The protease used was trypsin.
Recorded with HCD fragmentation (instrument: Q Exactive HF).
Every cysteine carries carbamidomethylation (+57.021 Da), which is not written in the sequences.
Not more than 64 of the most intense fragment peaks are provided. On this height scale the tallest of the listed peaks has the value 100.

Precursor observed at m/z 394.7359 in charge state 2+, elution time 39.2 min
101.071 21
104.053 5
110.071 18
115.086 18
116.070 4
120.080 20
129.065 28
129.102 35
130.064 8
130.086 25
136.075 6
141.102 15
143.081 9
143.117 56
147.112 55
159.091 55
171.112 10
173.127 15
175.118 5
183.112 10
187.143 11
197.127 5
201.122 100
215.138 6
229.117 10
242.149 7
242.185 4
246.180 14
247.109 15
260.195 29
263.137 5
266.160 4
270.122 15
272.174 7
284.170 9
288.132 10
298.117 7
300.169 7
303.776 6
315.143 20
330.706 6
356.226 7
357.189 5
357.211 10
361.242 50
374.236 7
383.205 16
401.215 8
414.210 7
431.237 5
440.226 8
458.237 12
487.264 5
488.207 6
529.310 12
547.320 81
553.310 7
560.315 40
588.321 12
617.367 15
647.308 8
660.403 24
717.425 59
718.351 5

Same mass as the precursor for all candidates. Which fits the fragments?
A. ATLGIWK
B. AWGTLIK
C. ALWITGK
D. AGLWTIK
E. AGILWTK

Chosen: D (AGLWTIK).

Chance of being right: 99%
Fragment ions:
101.071  a2
129.065  b2
129.102  y1-H2O
130.086  y1-NH3
143.117  GL-CO internal
147.112  y1
159.091  immonium W
171.112  GL internal
187.143  TI-CO internal
197.127  TI-H2O internal
215.138  TI internal
242.149  b3
242.185  y2-H2O
260.195  y2
270.122  WT-H2O internal
272.174  LW-CO internal
288.132  WT internal
300.169  LW internal
330.706  y5++
357.189  GLW internal
361.242  y3
383.205  LWT-H2O internal
401.215  LWT internal
458.237  GLWT internal
529.310  y4-H2O
547.320  y4
660.403  y5
717.425  y6